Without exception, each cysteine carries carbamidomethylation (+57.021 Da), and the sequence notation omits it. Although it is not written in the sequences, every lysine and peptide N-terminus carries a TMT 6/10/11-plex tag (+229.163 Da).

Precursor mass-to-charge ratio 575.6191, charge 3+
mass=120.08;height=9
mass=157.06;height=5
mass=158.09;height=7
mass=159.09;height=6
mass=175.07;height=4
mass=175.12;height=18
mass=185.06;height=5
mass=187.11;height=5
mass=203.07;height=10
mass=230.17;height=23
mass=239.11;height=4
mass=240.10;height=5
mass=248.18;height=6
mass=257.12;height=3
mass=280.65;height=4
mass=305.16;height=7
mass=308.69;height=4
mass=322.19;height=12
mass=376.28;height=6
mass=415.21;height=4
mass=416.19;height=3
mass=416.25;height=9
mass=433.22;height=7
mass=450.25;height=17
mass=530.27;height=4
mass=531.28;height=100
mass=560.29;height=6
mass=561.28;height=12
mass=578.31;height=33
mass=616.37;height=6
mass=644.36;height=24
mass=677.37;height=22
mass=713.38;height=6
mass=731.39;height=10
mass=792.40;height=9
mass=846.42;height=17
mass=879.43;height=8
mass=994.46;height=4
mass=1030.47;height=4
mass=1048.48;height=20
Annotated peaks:
  120.08 immonium F
  158.09 y1-NH3
  159.09 immonium W
  175.07 int SD-CO
  175.12 y1
  185.06 int SD-H2O
  203.07 int SD
  230.17 cleaved tag
  257.12 int QQ
  305.16 y2-NH3
  322.19 y2
  416.25 b1
  433.22 y3-NH3
  450.25 y3
  531.28 b2
  560.29 y4-H2O
  561.28 y4-NH3
  578.31 y4
  616.37 a3
  644.36 b3
  677.37 y5
  713.38 b4-H2O
  731.39 b4
  792.40 y6
  846.42 b5
  879.43 y7
  994.46 y8
  1030.47 b7-H2O
  1048.48 b7
Likeliest peptide: WDISDSDVQQFR
Confidence in the match: firm, 99%
Other candidates: nothing close
Molecular formula: C73[13C]4H114N19[15N]O25
Precursor mass error: -0.8 ppm
Explained intensity: 89%
Cleavages seen: 11 of 11
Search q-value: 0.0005
Order taken from the database: none

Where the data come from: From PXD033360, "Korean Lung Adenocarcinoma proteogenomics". The analysed material came from Homo sapiens. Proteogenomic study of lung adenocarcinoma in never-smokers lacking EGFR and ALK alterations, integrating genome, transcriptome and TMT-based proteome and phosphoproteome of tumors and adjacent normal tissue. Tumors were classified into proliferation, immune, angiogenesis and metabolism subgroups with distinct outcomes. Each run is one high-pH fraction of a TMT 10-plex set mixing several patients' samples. The sample: material: lung tissue; clinical group: never-smoker lung adenocarcinoma without EGFR or ALK alteration; extract: tryptic peptides, high-pH reversed-phase fraction, global proteome; fraction: 7. The proteins underwent trypsin digestion. The peptide ions were fragmented by HCD; the mass spectrometer was Q Exactive.